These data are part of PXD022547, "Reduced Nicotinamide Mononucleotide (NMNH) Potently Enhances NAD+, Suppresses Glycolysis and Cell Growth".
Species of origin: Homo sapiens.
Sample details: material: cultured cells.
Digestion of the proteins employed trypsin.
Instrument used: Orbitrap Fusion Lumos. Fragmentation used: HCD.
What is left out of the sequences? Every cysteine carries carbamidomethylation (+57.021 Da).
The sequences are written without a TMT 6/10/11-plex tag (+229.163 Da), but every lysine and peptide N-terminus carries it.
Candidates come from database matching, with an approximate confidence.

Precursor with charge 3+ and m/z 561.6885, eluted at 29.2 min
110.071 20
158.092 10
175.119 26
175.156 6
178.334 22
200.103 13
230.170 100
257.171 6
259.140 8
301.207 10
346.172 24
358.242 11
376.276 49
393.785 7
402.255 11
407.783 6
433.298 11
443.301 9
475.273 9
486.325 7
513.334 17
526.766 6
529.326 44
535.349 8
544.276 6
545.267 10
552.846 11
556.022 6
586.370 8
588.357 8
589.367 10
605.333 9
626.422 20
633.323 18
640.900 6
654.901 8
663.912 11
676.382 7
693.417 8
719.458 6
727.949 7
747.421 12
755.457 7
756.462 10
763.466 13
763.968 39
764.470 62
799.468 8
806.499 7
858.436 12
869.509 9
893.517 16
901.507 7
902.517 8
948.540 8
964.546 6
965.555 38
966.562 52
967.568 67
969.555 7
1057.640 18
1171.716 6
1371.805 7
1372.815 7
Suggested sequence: QKVAGDLHK
Reliability: 99%
Theoretical neutral mass: 1682.0448 Da
Matched intensity: 31%
Bond coverage: 6 of 8
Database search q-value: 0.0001
Taxon: Homo sapiens
Order not shown by the fragments: Q1-K2, G5-D6
Fragment ions: 376.28 (y1); 513.33 (y2); 257.17 (y2²⁺); 626.42 (y3); 869.51 (y6); 358.24 (b2²⁺); 407.78 (b3²⁺); 443.30 (b4²⁺); 1057.64 (b6); 529.33 (b6²⁺); 654.90 (y8-NH3²⁺); 556.02 (precursor-NH3³⁺); 110.07 (immonium H); 230.17 (whole tag)